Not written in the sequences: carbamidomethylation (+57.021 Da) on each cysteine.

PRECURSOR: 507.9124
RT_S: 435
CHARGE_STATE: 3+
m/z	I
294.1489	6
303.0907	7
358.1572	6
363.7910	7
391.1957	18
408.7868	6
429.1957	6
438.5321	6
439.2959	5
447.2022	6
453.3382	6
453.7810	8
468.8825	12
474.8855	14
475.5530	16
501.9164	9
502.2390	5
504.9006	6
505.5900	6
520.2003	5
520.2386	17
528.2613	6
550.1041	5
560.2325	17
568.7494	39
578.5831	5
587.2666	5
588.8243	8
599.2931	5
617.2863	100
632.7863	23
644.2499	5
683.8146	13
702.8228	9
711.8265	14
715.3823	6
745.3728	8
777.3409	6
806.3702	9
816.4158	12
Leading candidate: VGTKCCAKPESER
Conf.: confident, 99%
Mods: only the fixed ones
Formula: C60H104N20O22S2
Bonds covered: 8 of 12
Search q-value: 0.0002
Observed mass: 1520.715 Da
Order not shown by the fragments: G2-T3, S11-R13
Fragment annotation:
- 391.1957: y3
- 447.2022: internal GTKC
- 474.8855: y12^3+
- 502.2390: p-NH3^3+
- 520.2003: internal KCCA
- 520.2386: y4
- 528.2613: b5-H2O
- 560.2325: y9-NH3^2+
- 568.7494: y9^2+
- 617.2863: y5
- 632.7863: y10^2+
- 702.8228: y12-H2O^2+
- 711.8265: y12^2+
- 745.3728: y6
- 777.3409: b7
- 816.4158: y7

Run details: Sample organism: Ovis aries. Proteomic profiling of biodegradable small-diameter tissue-engineered vascular grafts explanted from the sheep carotid artery after long-term implantation, to find molecular signatures of graft remodelling or failure. Grafts are compared with intact contralateral carotid arteries from the same animals. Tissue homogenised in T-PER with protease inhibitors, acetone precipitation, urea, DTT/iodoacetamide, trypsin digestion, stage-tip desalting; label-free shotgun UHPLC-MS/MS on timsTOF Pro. Enzymatic digestion was performed using trypsin. Acquired on timsTOF Pro.